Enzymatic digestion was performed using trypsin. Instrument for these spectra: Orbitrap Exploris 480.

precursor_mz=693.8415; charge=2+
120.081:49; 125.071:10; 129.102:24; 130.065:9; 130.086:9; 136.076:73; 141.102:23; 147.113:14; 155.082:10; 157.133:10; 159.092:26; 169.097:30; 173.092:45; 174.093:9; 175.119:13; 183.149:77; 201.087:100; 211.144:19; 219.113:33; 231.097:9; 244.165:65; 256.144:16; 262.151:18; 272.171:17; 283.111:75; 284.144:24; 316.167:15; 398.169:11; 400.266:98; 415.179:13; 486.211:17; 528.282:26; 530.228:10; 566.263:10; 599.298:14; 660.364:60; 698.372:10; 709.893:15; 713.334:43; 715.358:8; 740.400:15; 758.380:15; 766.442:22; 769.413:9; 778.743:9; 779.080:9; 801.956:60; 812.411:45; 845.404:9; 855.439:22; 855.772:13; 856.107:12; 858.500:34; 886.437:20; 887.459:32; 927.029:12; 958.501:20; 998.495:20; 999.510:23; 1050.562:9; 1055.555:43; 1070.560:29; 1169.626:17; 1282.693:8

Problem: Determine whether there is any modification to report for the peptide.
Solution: No reportable modification.

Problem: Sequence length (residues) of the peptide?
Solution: 12 residues.

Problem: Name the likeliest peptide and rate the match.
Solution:
#1 AEMPAFSYFVPK, 99%

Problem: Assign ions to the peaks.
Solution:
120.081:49 immonium F; 125.071:10 none; 129.102:24 y(1)-H2O; 130.065:9 none; 130.086:9 y(1)-NH3; 136.076:73 immonium Y; 141.102:23 none; 147.113:14 y(1); 155.082:10 none; 157.133:10 none; 159.092:26 none; 169.097:30 none; 173.092:45 a(2); 174.093:9 none; 175.119:13 none; 183.149:77 none; 201.087:100 b(2); 211.144:19 none; 219.113:33 none; 231.097:9 none; 244.165:65 y(2); 256.144:16 none; 262.151:18 none; 272.171:17 none; 283.111:75 none; 284.144:24 none; 316.167:15 internal-PAF; 398.169:11 internal-FSY; 400.266:98 none; 415.179:13 none; 486.211:17 none; 528.282:26 y(9)++; 530.228:10 none; 566.263:10 internal-PAFSY; 599.298:14 none; 660.364:60 none; 698.372:10 none; 709.893:15 none; 713.334:43 none; 715.358:8 none; 740.400:15 y(6); 758.380:15 none; 766.442:22 none; 769.413:9 none; 778.743:9 none; 779.080:9 none; 801.956:60 none; 812.411:45 none; 845.404:9 none; 855.439:22 none; 855.772:13 none; 856.107:12 none; 858.500:34 none; 886.437:20 none; 887.459:32 y(7); 927.029:12 none; 958.501:20 y(8); 998.495:20 none; 999.510:23 none; 1050.562:9 none; 1055.555:43 y(9); 1070.560:29 none; 1169.626:17 none; 1282.693:8 none
Looks chimeric with: MYPWM[Oxidation]ALVAIQNEDPRK (3+), giving y(3) (400.27) | y(6) (758.38) | y(7) (886.44) | y(9) (1070.56) | y(10) (1169.63)